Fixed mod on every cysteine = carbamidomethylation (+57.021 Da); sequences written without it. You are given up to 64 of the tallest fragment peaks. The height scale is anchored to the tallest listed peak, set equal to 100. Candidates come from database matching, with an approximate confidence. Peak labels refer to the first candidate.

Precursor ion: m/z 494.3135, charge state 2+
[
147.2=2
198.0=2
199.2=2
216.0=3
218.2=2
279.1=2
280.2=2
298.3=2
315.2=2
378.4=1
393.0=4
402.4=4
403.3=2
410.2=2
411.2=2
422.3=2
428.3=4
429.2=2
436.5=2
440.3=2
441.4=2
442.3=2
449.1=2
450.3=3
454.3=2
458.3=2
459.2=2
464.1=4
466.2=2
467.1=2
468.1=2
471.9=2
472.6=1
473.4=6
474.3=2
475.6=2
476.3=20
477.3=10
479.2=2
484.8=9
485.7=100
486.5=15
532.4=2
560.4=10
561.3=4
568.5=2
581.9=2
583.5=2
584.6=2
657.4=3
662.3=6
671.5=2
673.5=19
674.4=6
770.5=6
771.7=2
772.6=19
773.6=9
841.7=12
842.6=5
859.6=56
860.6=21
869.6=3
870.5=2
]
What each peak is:
* 218.2 = y2 +AK
* 402.4 = y4 +AL
* 473.4 = y5 +A
* 560.4 = y6 +S
* 673.5 = y7 +L
* 772.6 = y8 +V
* 859.6 = y9 +S
* 315.2 = b3 +KSV
* 428.3 = b4 +L
* 657.4 = b7 +SAA
* 770.5 = b8 +L
* 841.7 = b9 +A
* 298.3 = b3-NH3
* 410.2 = b4-H2O
* 411.2 = b4-NH3
* 485.7 = parent-H2O²⁺
* 474.3 = y5 13C
* 561.3 = y6 13C
* 674.4 = y7 13C
* 771.7 = b8 13C
* 773.6 = y8 13C
* 860.6 = y9 13C
Sequence: KSVLSAALAK, 0.99
Mods: none
Chemical formula: C44H82N12O13
Theoretical neutral mass: 986.6124 Da
Mass error: +0.0 ppm
Bond coverage: 9 of 9
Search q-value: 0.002
Protein match: PDZ domain-containing protein 8 (Pdzd8, B9EJ80)
Observed mass: 986.612 Da
Order taken from the database: none

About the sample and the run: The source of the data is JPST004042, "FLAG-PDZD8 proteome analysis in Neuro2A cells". Biological source: Mus musculus. Protease for the digest: trypsin. Spectra were acquired on LTQ Orbitrap. The fragment scans are low resolution (about ±0.5 m/z).